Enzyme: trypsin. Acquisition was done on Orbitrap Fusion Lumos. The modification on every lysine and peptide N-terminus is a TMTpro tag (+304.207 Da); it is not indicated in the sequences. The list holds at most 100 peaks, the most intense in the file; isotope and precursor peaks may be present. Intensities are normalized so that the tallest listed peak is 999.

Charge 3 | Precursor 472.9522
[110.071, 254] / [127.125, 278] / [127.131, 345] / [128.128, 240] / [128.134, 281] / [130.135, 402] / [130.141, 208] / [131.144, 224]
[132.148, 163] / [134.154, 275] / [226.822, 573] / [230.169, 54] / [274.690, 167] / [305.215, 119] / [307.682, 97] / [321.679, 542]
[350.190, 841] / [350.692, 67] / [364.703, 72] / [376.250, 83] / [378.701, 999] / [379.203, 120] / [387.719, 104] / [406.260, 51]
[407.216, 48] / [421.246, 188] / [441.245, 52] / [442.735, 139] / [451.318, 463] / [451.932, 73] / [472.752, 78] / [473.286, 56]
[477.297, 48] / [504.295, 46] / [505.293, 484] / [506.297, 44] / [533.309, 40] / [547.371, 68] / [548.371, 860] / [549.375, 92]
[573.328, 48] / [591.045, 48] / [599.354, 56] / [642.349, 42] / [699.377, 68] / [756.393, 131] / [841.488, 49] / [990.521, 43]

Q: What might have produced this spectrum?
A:
- AQ[Deamidated]HGGIPK	very high, 99%

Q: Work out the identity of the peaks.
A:
* 110.071 = imm H
* 127.125 = reporter ion
* 127.131 = reporter ion
* 128.128 = reporter ion
* 128.134 = reporter ion
* 130.135 = reporter ion
* 130.141 = reporter ion
* 131.144 = reporter ion
* 132.148 = reporter ion
* 134.154 = reporter ion
* 274.690 = y2^2+
* 305.215 = intact tag
* 321.679 = b3^2+
* 350.190 = b4^2+
* 350.692 = b4^2+ isotope
* 376.250 = b1
* 378.701 = b5^2+
* 379.203 = b5^2+ isotope
* 451.318 = y1
* 477.297 = a2
* 505.293 = b2
* 506.297 = b2 isotope
* 548.371 = y2
* 549.375 = y2 isotope
* 642.349 = b3
* 699.377 = b4
* 756.393 = b5

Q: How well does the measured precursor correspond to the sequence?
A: Theory gives m/z 472.9533; the error is then -2.4 ppm.

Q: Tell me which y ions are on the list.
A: y1 and y2.

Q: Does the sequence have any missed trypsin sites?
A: Zero missed sites.

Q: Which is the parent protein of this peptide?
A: Uncharacterized protein (Bd2227, Q6MKZ9), residues 34 to 41.